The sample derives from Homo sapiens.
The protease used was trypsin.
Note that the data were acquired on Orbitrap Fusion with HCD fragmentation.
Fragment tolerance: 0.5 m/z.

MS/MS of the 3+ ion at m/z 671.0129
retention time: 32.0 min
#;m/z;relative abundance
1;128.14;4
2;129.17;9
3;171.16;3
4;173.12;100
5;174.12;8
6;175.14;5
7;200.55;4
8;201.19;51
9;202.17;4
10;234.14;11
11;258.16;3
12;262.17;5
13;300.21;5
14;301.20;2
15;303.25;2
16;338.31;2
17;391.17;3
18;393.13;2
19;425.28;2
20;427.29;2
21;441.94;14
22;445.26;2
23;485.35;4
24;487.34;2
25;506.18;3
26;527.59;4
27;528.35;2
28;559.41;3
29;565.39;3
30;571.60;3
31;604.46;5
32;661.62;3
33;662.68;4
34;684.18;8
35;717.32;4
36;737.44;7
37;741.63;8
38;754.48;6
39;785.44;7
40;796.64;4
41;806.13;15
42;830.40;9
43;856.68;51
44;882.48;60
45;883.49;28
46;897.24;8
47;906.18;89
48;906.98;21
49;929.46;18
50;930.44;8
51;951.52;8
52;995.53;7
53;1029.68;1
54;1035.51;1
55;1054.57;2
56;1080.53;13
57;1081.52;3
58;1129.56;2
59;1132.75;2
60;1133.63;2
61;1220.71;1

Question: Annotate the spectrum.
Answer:
129.17 → y1-H2O
173.12 → a2
201.19 → b2
300.21 → b3
303.25 → y2
441.94 → y7++
559.41 → y4
662.68 → b12++
684.18 → y11++
741.63 → y12++
785.44 → y6
806.13 → y13++
856.68 → y14++
882.48 → y7
883.49 → y7 13C
897.24 → y15-H2O++
906.18 → y15++
995.53 → y8
1129.56 → b10
1132.75 → y9

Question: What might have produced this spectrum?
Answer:
1. TVVTEDFSHLPPEQQRK | 0.99

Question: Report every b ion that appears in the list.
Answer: b2, b3, b10 and b12.